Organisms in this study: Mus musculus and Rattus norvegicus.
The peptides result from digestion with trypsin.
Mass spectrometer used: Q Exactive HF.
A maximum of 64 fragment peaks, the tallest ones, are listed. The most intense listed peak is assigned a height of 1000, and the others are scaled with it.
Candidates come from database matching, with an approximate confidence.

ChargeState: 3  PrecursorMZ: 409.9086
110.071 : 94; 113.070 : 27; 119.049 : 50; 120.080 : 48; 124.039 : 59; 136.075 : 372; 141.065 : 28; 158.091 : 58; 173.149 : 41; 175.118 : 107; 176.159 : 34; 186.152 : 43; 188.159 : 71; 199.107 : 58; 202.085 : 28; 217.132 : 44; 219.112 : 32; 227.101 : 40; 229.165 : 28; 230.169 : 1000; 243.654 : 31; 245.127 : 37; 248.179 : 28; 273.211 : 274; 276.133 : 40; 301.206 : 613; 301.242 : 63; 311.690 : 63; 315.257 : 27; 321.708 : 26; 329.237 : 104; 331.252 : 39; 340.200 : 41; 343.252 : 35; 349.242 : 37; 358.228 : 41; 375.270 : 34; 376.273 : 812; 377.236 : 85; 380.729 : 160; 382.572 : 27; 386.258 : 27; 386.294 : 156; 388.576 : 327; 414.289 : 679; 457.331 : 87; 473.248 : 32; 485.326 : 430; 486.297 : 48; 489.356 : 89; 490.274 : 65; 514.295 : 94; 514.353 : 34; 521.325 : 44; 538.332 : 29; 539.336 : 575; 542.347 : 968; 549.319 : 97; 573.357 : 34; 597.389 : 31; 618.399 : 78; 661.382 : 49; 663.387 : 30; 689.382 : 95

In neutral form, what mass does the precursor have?
Neutral mass = 3 × (m/z − 1.00728) = 1226.704 Da.

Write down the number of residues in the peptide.
It has 7 residues.

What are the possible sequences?
  [TMT6plex]-ALAGM[Oxidation]YK[TMT6plex] | near certain

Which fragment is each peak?
376.273 -> y1; 539.336 -> y2; 301.206 -> b1; 414.289 -> b2; 485.326 -> b3; 542.347 -> b4; 689.382 -> b5; 521.325 -> y2-H2O; 273.211 -> a1; 386.294 -> a2; 457.331 -> a3; 514.353 -> a4; 661.382 -> a5; 388.576 -> parent-CH4SO+++; 136.075 -> imm. Y; 230.169 -> cleaved tag

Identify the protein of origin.
Protein PRRC1 (Prrc1, Q3T1I4, Rattus norvegicus), residues 429 to 435; the same sequence is also encoded elsewhere (other genes: 1).

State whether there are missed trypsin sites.
No.

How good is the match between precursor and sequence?
Referenced to the computed m/z of 409.9106, the error is -4.8 ppm.